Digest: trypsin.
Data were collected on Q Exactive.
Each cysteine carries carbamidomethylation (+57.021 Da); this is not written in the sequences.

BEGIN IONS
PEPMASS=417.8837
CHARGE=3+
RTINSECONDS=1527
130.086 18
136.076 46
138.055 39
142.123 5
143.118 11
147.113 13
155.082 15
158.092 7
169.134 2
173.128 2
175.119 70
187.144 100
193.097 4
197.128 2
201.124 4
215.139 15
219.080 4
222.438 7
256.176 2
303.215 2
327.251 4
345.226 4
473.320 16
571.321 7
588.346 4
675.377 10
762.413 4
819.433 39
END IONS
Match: TIAM(ox)GSSDGLKR (0.99)
Modified residues: oxidation on M4; Molecular formula: C50H90N16O19S; Calculated monoisotopic mass: 1250.6289 Da; Cleavages seen: 8 of 11; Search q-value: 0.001; Residues whose order the peaks leave open: T1-I2, A3-M4, G9-L10
Annotation: 158.092 [y1-NH3], 175.119 [y1], 187.144 [a2], 197.128 [b2-H2O], 215.139 [b2], 219.080 [int(AM(ox))], 303.215 [y2], 473.320 [y4], 571.321 [y5-NH3], 588.346 [y5], 675.377 [y6], 762.413 [y7], 819.433 [y8]